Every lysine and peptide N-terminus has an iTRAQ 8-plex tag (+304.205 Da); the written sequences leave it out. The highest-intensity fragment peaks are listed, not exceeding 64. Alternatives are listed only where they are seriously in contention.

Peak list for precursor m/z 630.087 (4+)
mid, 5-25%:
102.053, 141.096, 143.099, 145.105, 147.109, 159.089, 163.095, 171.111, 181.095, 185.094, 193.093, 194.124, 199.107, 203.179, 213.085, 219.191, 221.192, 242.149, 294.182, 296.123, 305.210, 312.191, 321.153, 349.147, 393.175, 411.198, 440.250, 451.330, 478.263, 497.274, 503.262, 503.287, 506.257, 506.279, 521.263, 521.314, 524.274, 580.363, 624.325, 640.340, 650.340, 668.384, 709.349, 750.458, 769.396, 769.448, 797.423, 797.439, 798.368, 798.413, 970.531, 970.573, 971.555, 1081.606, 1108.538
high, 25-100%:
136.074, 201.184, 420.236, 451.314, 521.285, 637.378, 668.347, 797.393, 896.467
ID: DTFEVPDPTIQGYLGEK (firm)
Monoisotopic mass: 2516.3260 Da; Intensity explained: 58%; Cleavages seen: 11 of 16; Protein's organism: Thermococcus eurythermalis
Fragment matches:
| m/z | ion |
|---|---|
| 102.053 | immonium E |
| 136.074 | immonium Y |
| 171.111 | internal LG |
| 181.095 | internal PT-H2O |
| 199.107 | internal PT |
| 213.085 | internal PD |
| 242.149 | internal IQ |
| 294.182 | internal PTI-H2O |
| 305.210 | whole tag |
| 312.191 | internal PTI |
| 349.147 | internal QGY |
| 420.236 | b1 |
| 440.250 | internal PTIQ |
| 451.314 | y1 |
| 521.285 | b2 |
| 580.363 | y2 |
| 637.378 | y3 |
| 650.340 | b3-H2O |
| 668.347 | b3 |
| 750.458 | y4 |
| 769.396 | a4 |
| 797.393 | b4 |
| 896.467 | b5 |
| 970.531 | y6 |
| 1108.538 | b7 |

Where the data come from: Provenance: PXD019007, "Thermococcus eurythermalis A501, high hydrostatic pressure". organism=Thermococcus eurythermalis. Proteins were digested with trypsin. The mass spectrometer was TripleTOF 5600.